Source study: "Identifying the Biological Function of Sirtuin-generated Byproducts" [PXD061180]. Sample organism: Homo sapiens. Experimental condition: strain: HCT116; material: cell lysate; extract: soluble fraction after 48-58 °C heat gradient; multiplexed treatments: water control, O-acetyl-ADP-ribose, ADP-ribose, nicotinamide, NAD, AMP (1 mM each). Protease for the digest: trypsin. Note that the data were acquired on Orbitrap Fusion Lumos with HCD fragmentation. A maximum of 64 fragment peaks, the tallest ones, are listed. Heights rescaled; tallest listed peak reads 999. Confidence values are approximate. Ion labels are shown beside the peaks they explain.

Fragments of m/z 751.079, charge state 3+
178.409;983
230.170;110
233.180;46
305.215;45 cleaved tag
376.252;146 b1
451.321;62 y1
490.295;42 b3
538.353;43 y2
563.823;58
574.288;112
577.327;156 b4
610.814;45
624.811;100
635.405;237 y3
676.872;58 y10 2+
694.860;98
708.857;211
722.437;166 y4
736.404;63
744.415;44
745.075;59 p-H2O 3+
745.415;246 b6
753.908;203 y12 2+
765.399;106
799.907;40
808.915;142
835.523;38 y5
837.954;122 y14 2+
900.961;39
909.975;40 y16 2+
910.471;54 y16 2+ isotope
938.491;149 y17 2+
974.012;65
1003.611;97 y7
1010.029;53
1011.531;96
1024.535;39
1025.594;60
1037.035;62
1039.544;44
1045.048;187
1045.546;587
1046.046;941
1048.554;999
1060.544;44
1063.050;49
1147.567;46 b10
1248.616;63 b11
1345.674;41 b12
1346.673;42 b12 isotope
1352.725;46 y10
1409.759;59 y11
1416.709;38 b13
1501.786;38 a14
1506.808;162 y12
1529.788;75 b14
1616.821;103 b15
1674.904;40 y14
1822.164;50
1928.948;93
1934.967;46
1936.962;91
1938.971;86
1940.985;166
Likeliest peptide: [TMTpro]-AGGSPAPGPETPAISPSK[TMTpro] with a sodium ion in place of a proton (+21.982 Da) (unlocalised)
Assignment confidence: 90%
Protein: Deoxyuridine 5'-triphosphate nucleotidohydrolase, mitochondrial (DUT, P33316); Protein's organism: Homo sapiens; Precursor neutral mass: 2250.215 Da